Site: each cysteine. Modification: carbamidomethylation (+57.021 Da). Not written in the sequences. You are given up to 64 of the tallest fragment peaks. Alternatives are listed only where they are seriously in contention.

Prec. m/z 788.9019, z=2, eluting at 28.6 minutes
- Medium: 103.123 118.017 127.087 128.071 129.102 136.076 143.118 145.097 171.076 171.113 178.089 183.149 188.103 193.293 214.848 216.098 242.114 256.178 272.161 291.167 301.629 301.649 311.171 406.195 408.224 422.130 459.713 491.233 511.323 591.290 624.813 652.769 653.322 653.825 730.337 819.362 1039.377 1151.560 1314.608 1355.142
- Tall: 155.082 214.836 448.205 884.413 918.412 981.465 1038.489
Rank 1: no peptide assigned

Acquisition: Taxon: Xenopus laevis. The sample: material: calvaria bone (frontoparietal); time: stage NF60 (metamorphic tadpole). Proteins were cut into peptides with trypsin. The instrument was Q Exactive HF-X, and the fragmentation method was HCD.